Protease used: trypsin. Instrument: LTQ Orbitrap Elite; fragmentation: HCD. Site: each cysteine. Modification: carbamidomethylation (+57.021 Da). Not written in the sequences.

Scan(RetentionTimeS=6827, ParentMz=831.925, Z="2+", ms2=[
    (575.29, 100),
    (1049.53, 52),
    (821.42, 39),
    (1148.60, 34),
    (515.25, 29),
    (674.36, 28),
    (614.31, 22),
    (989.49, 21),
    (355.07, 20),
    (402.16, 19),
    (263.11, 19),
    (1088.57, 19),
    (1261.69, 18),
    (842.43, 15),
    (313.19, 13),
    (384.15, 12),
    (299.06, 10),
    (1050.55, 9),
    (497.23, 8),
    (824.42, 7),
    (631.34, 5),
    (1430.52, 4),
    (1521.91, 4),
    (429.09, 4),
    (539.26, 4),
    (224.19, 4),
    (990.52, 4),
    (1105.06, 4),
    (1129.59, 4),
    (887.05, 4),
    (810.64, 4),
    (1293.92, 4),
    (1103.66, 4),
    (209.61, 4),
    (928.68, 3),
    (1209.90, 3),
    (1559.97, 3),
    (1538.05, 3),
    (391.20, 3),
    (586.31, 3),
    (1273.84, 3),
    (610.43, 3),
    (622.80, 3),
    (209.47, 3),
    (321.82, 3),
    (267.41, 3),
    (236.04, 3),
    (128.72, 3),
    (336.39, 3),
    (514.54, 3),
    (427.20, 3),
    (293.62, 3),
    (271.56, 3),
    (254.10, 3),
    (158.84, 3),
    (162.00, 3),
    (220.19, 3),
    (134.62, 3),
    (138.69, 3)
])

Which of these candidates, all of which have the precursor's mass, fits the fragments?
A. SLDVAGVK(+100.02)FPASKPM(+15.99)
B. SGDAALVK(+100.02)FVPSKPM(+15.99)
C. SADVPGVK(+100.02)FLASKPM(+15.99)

Candidate B.

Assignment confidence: 90%
Peak identities: y2 at 263.11, PSK internal at 313.19, b5-H2O at 384.15, y3 at 391.20, b5 at 402.16, b6-H2O at 497.23, b6 at 515.25, y5 at 575.29, b7 at 614.31, y10++ at 631.34, y6 at 674.36, y7 at 821.42, b8-H2O at 824.42, b8 at 842.43, b9 at 989.49, y8 at 1049.53, b10 at 1088.57, y9 at 1148.60, y10 at 1261.69